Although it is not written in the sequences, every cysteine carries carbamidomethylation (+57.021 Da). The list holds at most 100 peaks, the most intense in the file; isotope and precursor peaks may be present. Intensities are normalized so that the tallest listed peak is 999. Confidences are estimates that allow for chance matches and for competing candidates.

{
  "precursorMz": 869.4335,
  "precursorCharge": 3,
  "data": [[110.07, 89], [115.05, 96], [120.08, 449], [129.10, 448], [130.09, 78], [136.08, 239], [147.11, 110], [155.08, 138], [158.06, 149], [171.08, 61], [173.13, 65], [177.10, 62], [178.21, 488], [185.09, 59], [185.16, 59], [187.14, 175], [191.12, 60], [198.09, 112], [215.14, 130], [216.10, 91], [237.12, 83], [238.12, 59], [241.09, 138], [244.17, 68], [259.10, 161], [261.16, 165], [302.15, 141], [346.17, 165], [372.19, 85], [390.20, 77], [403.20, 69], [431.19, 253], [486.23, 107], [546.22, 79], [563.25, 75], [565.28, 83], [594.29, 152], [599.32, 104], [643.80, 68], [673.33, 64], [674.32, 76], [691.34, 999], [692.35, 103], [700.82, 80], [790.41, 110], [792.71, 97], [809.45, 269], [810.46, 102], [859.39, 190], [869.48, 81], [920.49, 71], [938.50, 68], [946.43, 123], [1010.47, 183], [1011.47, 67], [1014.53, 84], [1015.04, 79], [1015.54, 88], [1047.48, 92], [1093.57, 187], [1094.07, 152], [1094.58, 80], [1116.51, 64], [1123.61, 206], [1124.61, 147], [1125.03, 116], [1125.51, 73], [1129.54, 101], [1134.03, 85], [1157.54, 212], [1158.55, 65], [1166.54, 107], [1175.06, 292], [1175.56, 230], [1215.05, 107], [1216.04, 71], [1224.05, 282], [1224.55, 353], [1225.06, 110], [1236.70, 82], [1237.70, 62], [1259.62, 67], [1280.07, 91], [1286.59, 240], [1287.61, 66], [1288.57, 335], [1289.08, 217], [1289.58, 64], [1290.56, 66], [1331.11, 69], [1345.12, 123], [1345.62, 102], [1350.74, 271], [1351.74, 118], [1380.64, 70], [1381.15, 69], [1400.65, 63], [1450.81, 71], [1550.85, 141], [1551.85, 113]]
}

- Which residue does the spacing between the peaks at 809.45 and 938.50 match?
  gap=129.05; residue=glutamate (E); residue mass=129.04

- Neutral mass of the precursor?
  Result 2605.279 Da; calc: (m/z − 1.00728) × 3.

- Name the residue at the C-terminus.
  K, that is, lysine.

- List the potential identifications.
  (ac)-NTYGTGCFLTVNIGKEPIISHDK
Match confidence: 99%

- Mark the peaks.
  y1 +K	147.11
y4 +SHD	486.23
y5 +I	599.32
y7 +PI	809.45
y8 +E	938.50
y10 +GK	1123.61
y11 +I	1236.70
y12 +N	1350.74
y14 +TV	1550.85
y18²⁺	1014.53
y20²⁺ +GT	1093.57
y1-H2O	129.10
y1-NH3	130.09
y8-H2O	920.49
internal GTG-H2O	198.09
internal GTG	216.10
Imm-H	110.07
Imm-F	120.08
Imm-Y	136.08
y7 M+1	810.46
y18²⁺ M+1	1015.04
y18²⁺ M+2	1015.54
y20²⁺ M+1	1094.07
y20²⁺ M+2	1094.58
y10 M+1	1124.61
y11 M+1	1237.70
y12 M+1	1351.74
y14 M+1	1551.85

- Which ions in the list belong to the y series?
  y1, y4, y5, y7, y8, y10, y11, y12, y14, y18 and y20.

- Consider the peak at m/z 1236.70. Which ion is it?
  That's y11 at m/z 1236.70, in other words the last 11 residues (IGKEPIISHDK), charge 1+.